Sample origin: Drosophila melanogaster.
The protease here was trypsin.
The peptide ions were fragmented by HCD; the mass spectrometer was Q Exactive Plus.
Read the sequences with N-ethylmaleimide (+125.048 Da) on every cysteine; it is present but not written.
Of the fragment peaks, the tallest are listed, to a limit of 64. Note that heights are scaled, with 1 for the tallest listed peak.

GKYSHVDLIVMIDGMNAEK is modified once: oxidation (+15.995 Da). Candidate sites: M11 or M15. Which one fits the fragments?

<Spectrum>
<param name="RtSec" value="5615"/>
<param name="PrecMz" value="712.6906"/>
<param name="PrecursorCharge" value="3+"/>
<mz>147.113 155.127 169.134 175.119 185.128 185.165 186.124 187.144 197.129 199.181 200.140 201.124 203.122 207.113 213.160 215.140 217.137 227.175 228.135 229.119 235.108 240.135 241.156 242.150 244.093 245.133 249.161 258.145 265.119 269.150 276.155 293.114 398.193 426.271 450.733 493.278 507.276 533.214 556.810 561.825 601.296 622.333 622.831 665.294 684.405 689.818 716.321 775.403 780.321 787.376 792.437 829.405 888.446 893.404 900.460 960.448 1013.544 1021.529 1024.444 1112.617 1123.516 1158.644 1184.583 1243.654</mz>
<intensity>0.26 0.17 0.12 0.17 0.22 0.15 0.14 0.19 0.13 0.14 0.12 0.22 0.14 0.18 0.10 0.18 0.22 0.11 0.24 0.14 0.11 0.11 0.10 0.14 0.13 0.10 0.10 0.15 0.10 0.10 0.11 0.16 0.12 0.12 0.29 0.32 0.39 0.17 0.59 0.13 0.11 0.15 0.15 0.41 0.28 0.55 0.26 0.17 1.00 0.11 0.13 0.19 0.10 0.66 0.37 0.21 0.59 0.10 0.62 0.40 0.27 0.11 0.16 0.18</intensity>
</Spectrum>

Localization to M15 is in line with y6 at 665.294, y7 at 780.321 and y8 at 893.404; localization to M11 is not. The site turns out to be M15: GKYSHVDLIVMIDGM[Oxidation]NAEK.

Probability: 99%
Interpreted peaks: 147.113 y1 +K, 276.155 y2 +E, 665.294 y6, 780.321 y7 +D, 893.404 y8 +I, 1024.444 y9 +M, 1123.516 y10 +V, 186.124 b2 +GK, 787.376 b7, 900.460 b8 +L, 450.733 b8^2+, 1013.544 b9 +I, 507.276 b9^2+, 1112.617 b10 +V, 556.810 b10^2+, 1243.654 b11 +M, 622.333 b11^2+, 258.145 y2-H2O, 601.296 y6-CH4SO, 716.321 y7-CH4SO, 960.448 y9-CH4SO, 829.405 b15-H2O^2+, 185.165 IV-CO internal, 199.181 LI-CO internal, 201.124 DL-CO internal, 213.160 IV internal, 217.137 MI-CO internal, 227.175 LI internal, 229.119 DL internal, 245.133 MI internal, 622.831 b11^2+ 13C